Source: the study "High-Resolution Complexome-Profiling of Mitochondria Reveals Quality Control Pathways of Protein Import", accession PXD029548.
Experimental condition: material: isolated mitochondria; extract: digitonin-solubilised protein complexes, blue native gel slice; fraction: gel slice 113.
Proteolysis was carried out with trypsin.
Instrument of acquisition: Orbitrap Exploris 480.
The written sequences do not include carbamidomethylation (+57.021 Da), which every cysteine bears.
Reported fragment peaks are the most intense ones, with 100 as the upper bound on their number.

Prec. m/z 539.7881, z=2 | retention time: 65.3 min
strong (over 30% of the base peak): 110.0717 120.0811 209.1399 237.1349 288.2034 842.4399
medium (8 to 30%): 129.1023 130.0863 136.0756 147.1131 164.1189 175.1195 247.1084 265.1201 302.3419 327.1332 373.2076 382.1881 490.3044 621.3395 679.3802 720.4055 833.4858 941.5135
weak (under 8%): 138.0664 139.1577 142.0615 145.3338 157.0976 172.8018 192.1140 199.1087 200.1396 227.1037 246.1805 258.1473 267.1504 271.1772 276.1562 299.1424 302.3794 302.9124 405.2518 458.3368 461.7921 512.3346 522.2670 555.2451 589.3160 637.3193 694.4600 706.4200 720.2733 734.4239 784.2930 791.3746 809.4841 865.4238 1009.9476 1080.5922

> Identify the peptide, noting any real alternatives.
HVYYIDLR
ID confidence: 0.99

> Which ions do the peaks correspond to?
y2 288.2034, a2 209.1399, y6 842.4399, Imm-H 110.0717, b2 237.1349, y7 941.5135, Imm-Y 136.0756, y1 175.1195, b3-H2O 382.1881, y5 679.3802, int. YY 327.1332, b6 791.3746, y2-NH3 271.1772, int. YY-CO 299.1424, int. YYID 555.2451
Likely co-fragmented peptide: VGLDHVVLVK (2+), giving y1 147.1131, b2 157.0976, y2 246.1805, y4 458.3368, b5 522.2670, b6 621.3395, y6 694.4600, b7 720.4055, b8 833.4858